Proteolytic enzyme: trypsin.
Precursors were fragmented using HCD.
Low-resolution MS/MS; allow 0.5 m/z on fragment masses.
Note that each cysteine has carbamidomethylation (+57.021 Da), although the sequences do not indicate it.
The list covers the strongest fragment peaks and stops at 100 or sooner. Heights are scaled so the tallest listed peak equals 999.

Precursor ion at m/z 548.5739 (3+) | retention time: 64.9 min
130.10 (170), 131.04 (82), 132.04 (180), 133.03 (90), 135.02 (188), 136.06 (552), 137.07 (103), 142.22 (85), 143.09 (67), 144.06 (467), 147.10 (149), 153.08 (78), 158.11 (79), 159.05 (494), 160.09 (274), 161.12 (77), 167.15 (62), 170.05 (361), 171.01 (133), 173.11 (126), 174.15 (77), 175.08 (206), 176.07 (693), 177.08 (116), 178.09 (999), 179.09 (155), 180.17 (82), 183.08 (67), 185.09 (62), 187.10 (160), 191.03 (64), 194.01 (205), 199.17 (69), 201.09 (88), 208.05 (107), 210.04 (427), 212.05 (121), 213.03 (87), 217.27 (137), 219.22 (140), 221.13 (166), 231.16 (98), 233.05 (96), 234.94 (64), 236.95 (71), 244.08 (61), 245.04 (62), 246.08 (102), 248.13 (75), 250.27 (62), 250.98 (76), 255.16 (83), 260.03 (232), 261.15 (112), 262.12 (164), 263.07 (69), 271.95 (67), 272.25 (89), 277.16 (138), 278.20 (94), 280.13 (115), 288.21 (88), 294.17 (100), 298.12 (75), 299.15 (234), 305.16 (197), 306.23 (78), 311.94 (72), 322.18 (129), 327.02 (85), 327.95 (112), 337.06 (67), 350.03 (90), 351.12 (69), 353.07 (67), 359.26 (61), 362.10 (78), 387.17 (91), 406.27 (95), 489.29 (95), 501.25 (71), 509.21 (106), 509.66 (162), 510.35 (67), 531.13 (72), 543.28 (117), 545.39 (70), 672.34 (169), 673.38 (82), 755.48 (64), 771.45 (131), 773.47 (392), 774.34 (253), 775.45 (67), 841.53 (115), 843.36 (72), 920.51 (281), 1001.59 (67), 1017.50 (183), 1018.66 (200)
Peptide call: WYYNPFTEHCAR, 99%
Elemental formula: C76H98N20O20S; Theoretical neutral mass: 1642.6987 Da; Precursor mass error: +0.7 ppm; Bond coverage: 9 of 11; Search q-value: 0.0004; Order not shown by the fragments: W1-Y2, Y3-N4
Interpreted peaks: [(175.08, "y1 +R"), (246.08, "y2 +A"), (406.27, "y3 +C"), (543.28, "y4 +H"), (672.34, "y5 +E"), (773.47, "y6 +T"), (387.17, "y6++"), (920.51, "y7 +F"), (1017.50, "y8 +P"), (509.66, "y8++"), (350.03, "b2 +WY"), (158.11, "y1-NH3"), (322.18, "a2"), (136.06, "Imm-Y"), (159.05, "Imm-W"), (673.38, "y5 isotope"), (774.34, "y6 isotope")]